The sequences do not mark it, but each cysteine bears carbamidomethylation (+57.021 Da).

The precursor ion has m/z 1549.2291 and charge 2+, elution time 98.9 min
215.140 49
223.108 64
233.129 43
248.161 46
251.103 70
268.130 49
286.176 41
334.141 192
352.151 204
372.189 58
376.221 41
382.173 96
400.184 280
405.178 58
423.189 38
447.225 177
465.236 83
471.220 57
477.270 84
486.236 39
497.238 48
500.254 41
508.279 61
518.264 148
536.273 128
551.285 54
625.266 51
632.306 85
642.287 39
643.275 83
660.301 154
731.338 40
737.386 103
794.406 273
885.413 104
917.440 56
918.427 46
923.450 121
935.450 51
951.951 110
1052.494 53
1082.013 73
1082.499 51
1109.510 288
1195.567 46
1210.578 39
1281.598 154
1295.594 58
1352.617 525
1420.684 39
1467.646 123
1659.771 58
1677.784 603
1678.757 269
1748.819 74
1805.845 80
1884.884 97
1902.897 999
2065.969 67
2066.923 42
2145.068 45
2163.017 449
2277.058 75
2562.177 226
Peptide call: SYTLAPSTNPYPGAPIDGWGEEGPYTQTK (almost certain)
Modifications: none | Molecular formula: C140H201N33O47 | Monoisotopic mass: 3096.4353 Da | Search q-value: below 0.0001 | From protein: Chitinase-related protein 1 (BmChiR1, Q9BLI6) | Residues: 396-424 | Order not fixed by the main ion series: S1-Y2, P6-T8, P15-I16, P24-Y25, T28-K29
Peak labels: 215.140 = internal-TL, 223.108 = a2, 248.161 = y2, 251.103 = b2, 286.176 = internal-TLA, 334.141 = b3-H2O, 352.151 = b3, 376.221 = y3, 400.184 = internal-PSTN, 447.225 = b4-H2O, 465.236 = b4, 477.270 = y4, 486.236 = internal-PYPGA, 497.238 = internal-PSTNP, 508.279 = a5, 518.264 = b5-H2O, 536.273 = b5, 551.285 = internal-PGAPID, 660.301 = internal-PSTNPY, 737.386 = y6, 794.406 = y7, 917.440 = b9-H2O, 918.427 = b9-NH3, 923.450 = y8, 935.450 = b9, 951.951 = y18^2+, 1052.494 = y9, 1082.013 = y20^2+, 1109.510 = y10, 1195.567 = b11, 1281.598 = y24^2+, 1295.594 = y11, 1352.617 = y12, 1420.684 = b14, 1467.646 = y13, 1659.771 = y15-H2O, 1677.784 = y15, 1748.819 = y16, 1805.845 = y17, 1884.884 = y18-H2O, 1902.897 = y18, 2065.969 = y19, 2163.017 = y20, 2277.058 = y21, 2562.177 = y24

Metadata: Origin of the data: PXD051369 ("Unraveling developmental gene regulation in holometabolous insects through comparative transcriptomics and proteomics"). Organism: Bombyx mori. The sample: material: whole animal; time: pupa, day 3 post-pupation; stage: pupa. The protein sample was treated with trypsin for digestion. Spectra from Orbitrap Exploris 480, fragmentation method HCD.